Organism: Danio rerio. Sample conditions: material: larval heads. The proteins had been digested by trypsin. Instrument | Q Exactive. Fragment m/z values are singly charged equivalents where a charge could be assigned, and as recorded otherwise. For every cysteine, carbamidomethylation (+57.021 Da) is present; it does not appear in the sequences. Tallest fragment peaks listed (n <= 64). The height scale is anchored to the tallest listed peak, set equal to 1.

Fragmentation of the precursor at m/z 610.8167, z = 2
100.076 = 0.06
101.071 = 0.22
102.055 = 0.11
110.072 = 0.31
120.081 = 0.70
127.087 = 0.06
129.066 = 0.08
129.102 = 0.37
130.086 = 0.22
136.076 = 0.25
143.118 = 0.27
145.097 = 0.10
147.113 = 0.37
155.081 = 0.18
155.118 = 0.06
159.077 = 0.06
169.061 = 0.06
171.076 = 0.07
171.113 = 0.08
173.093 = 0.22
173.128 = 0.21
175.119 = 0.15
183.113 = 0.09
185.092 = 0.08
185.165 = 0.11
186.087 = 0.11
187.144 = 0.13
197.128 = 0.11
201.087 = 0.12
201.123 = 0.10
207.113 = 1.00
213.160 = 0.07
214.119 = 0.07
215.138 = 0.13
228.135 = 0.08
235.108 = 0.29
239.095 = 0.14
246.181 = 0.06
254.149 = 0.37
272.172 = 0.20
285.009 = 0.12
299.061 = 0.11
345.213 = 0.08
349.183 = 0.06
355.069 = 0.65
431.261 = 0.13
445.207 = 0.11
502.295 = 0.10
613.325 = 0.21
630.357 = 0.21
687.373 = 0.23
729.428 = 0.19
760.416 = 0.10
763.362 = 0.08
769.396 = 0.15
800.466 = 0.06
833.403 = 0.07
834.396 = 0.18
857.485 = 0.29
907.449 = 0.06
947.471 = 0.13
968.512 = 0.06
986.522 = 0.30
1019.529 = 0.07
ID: SFEGAVQAGQVK (very strong, 99%)
Elemental formula: C53H85N15O18 | Precursor error: -0.7 ppm | Bond coverage: 9 of 11 | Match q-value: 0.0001 | Observed mass: 1219.619 Da | Order taken from the database: S1-F2, G9-Q10
Peak annotations: 101.071 Imm-Q, 102.055 Imm-E, 120.081 Imm-F, 129.102 y(1)-H2O+, 130.086 y(1)-NH3+, 147.113 y(1)+, 207.113 a(2)+, 228.135 GAV internal, 235.108 b(2)+, 246.181 y(2)+, 431.261 y(4)+, 502.295 y(5)+, 613.325 y(6)-NH3+, 630.357 y(6)+, 729.428 y(7)+, 800.466 y(8)+, 857.485 y(9)+, 968.512 y(10)-H2O+, 986.522 y(10)+